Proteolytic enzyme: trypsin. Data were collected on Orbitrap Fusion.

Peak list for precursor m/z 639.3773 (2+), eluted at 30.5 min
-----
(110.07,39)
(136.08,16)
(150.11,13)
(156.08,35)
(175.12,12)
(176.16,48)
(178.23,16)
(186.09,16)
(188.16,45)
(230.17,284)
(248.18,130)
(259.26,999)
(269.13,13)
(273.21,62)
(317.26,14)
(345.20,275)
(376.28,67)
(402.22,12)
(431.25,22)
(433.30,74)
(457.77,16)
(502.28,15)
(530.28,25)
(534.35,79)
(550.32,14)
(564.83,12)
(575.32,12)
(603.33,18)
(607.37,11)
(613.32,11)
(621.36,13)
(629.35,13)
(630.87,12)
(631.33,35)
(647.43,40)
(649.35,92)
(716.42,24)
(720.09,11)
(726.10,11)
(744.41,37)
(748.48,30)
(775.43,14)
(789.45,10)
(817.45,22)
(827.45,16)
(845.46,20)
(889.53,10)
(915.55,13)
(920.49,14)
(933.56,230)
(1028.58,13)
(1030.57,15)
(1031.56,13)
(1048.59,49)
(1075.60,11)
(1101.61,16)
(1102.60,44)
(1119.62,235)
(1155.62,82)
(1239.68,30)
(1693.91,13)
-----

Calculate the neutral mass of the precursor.
Multiplying (m/z − 1.00728) by 2 gives a neutral mass of 1276.740 Da.

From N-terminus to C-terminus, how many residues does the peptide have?
Its length is 8 residues.

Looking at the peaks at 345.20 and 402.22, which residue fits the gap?
For a gap of 57.02, the match is glycine (G), with residue mass 57.02.

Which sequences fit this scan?
(tmt)-N(deam)GQTLTGK(tmt)
Confidence: high, 99%

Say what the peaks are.
230.17 is whole tag | 345.20 is b1+ | 933.56 is y7+ | 534.35 is y3+ | 433.30 is y2+ | 376.28 is y1+ | 647.43 is y4+ | 744.41 is b5+ | 631.33 is b4+ | 748.48 is y5+ | 530.28 is b3+ | 716.42 is a5+ | 845.46 is b6+ | 603.33 is a4+ | 827.45 is b6-H2O+ | 502.28 is a3+ | 915.55 is y7-H2O+ | 630.87 is precursor-NH3++ | 402.22 is b2+ | 613.32 is b4-H2O+